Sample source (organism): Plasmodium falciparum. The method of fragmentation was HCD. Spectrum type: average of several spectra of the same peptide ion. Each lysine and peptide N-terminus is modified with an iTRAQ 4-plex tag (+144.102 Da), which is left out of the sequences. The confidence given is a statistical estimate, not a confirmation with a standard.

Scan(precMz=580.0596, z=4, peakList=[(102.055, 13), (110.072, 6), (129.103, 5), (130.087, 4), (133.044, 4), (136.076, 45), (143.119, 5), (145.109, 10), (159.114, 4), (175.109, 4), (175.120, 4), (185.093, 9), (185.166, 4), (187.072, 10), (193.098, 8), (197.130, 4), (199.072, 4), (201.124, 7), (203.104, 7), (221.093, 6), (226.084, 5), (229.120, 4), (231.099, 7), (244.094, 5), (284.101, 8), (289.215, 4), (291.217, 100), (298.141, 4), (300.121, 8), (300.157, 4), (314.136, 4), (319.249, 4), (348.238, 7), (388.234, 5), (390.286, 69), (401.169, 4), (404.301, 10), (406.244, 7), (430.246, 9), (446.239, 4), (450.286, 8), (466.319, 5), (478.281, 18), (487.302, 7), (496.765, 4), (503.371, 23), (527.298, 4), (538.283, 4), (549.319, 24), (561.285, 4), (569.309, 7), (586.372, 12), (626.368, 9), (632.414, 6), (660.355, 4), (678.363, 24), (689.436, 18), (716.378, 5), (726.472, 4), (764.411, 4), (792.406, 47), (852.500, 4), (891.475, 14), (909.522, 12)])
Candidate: LGYAENVTTESVGYGEIVK [99%]
Mods: only the fixed ones
Order not fixed by the main ion series: L1-Y3, T8-V12
Fragment annotation: 102.055 = imm E; 136.076 = imm Y; 145.109 = cleaved tag; 175.109 = TT-CO internal; 185.093 = TT-H2O internal; 187.072 = GE internal; 193.098 = GY-CO internal; 201.124 = VT internal; 203.104 = TT internal; 221.093 = GY internal; 226.084 = EN-H2O internal; 231.099 = TE internal; 244.094 = EN internal; 291.217 = y1; 300.157 = GEI internal; 390.286 = y2; 450.286 = a3; 478.281 = b3; 503.371 = y3; 549.319 = b4; 632.414 = y4; 660.355 = b5-H2O; 678.363 = b5; 689.436 = y5; 764.411 = a6; 792.406 = b6; 852.500 = y6; 891.475 = b7; 909.522 = y7